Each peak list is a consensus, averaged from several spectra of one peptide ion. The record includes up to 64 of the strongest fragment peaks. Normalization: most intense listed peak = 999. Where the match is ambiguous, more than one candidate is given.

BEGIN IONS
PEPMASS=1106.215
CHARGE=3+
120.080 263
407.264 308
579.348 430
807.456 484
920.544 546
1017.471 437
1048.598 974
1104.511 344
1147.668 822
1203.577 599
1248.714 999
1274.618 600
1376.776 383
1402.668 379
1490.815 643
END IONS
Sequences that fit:
1) KEHFEAFQSVAQC(+57.02)TYNQTVQLDITAFLK (confidence 0.99)
Monoisotopic mass: 3315.6234 Da
Cleavages seen: 14 of 27
Order not shown by the fragments: K1-Q8, C13-Y15, D22-I23, T24-A25, F26-K28
Peaks accounted for: {"407.264": "y3", "579.348": "y5", "807.456": "y7", "920.544": "y8", "1048.598": "y9", "1147.668": "y10", "1248.714": "y11", "1376.776": "y12", "1490.815": "y13", "1017.471": "b8", "1104.511": "b9", "1203.577": "b10", "1274.618": "b11", "1402.668": "b12", "120.080": "immonium F"}

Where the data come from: Source organism: Escherichia coli. The spectra were recorded with HCD fragmentation.